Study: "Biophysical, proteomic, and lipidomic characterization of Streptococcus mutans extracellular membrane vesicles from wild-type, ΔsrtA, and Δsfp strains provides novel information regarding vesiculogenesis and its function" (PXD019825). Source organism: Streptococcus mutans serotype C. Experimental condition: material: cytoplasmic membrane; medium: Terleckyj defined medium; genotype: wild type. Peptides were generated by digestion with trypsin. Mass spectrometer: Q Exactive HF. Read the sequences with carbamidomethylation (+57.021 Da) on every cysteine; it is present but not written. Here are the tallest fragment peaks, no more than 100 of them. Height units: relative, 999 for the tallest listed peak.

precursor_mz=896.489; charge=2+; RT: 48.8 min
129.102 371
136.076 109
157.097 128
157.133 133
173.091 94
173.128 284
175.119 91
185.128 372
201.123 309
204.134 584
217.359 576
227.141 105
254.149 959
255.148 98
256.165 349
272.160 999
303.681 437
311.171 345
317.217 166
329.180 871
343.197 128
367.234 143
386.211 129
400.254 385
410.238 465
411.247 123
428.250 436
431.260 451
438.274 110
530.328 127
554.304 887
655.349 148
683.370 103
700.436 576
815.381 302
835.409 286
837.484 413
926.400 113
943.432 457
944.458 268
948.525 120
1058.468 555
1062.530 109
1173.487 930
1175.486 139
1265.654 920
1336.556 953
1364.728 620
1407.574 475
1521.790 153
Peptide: ATVGVVGNEQHGLVNLGK
Conf.: firm
Calculated monoisotopic mass: 1790.9639 Da
Cleavages seen: 11 of 17
Protein's organism: Streptococcus mutans
Measured neutral mass: 1790.963 Da
Fragment annotation: 129.102 y1-H2O; 157.097 int VG; 173.091 b2; 173.128 int TV-CO; 201.123 int TV; 204.134 y2; 254.149 b3-H2O; 256.165 int VGV; 272.160 b3; 311.171 b4-H2O; 317.217 y3; 329.180 b4; 400.254 a5; 410.238 b5-H2O; 428.250 b5; 431.260 y4; 530.328 y5; 700.436 y7; 837.484 y8; 948.525 y9-NH3; 1265.654 y12; 1364.728 y13
Another precursor seems to contribute: LASLAYDDQCTPANPR/2 at m/z 896.42, with 175.119 y1; 185.128 b2; 386.211 y3; 554.304 y5; 655.349 y6; 815.381 y7; 1058.468 y9; 1173.487 y10; 1336.556 y11